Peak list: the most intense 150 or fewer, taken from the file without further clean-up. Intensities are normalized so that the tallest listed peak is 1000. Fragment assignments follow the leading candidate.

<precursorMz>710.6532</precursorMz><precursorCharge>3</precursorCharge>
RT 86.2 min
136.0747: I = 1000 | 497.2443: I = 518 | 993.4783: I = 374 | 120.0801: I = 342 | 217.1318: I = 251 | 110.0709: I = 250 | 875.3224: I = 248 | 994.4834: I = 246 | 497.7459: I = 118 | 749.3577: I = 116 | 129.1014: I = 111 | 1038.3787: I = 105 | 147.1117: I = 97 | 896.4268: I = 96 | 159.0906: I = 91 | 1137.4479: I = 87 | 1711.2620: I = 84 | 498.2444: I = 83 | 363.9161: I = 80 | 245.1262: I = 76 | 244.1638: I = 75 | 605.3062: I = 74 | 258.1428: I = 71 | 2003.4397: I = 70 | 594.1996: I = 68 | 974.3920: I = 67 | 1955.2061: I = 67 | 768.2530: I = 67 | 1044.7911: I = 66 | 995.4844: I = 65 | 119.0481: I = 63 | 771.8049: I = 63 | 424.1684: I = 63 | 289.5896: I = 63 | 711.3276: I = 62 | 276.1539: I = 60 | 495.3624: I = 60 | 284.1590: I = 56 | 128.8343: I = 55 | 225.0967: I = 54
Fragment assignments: y1 at 147.1117, y2 at 276.1539, y5 at 605.3062, y7 at 749.3577, y8 at 896.4268, y9 at 993.4783, y9(2+) at 497.2443, b7 at 875.3224, b8 at 1038.3787, b9 at 1137.4479, y1-H2O at 129.1014, y2-H2O at 258.1428, internal PF-CO at 217.1318, internal SH at 225.0967, internal PF at 245.1262, H immonium at 110.0709, F immonium at 120.0801, Y immonium at 136.0747, W immonium at 159.0906, y9(2+) 13C at 497.7459, y9(2+) 13C2 at 498.2444, y9 13C at 994.4834, y9 13C2 at 995.4844
Candidate sequences:
1) ESHGN(deam)WYYVPFGSSEIEK (confidence 80%)

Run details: Sample origin: Brugia malayi. Recorded for this sample: material: whole worms; time: adult female; treatment: PNGase F deglycosylation in 18O water; extract: total tryptic peptides (no enrichment). Digested with trypsin. Instrument: Q Exactive (fragmentation by HCD).